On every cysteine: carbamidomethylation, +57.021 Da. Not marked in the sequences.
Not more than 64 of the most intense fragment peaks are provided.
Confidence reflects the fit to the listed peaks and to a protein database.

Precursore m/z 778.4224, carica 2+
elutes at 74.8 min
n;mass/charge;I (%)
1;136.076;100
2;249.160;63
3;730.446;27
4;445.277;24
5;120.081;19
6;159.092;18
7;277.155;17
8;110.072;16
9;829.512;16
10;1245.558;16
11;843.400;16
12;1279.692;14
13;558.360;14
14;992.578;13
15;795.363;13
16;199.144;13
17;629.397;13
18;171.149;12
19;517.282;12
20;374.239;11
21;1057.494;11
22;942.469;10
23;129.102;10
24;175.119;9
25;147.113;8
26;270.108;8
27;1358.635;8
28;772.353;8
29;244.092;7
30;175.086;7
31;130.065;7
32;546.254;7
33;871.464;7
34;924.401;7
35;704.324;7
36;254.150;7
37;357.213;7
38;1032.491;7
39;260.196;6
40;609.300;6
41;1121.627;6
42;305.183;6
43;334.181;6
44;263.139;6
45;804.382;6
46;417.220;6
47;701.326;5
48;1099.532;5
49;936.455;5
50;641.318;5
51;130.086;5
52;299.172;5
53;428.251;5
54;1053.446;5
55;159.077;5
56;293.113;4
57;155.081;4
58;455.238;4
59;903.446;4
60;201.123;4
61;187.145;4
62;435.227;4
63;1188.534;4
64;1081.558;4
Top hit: YLGTEYVTAIANLK
Certainty: confident, 99%
Modified residues: none
Molecular formula: C72H114N16O22
Bond coverage: 11 of 13
Precursor neutral mass: 1554.830 Da
Residues whose order the peaks leave open: Y1-L2, G3-T4
Assignments:
136.076	Imm-Y
249.160	a2
730.446	y7
445.277	y4
277.155	b2
829.512	y8
1279.692	y12
558.360	y5
992.578	y9
629.397	y6
374.239	y3
129.102	y1-H2O
147.113	y1
546.254	b5-H2O
357.213	y3-NH3
260.196	y2
1121.627	y10
263.139	internal-YV
130.086	y1-NH3
299.172	internal-IAN
428.251	y4-NH3
159.077	internal-GT
293.113	internal-EY
201.123	internal-VT
435.227	b4
Looks chimeric with: VVIGMDVAASEFYR (2+), giving y1 175.119, b2 199.144, y5 701.326, y7 843.400, y8 942.469, y9 1057.494, y10 1188.534, y11 1245.558, y12 1358.635

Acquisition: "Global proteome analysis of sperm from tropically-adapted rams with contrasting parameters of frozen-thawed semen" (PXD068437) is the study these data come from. Source organism: Ovis aries. Sample details: strain: hair sheep. Protein cleavage by trypsin. Which instrument? Q Exactive Plus.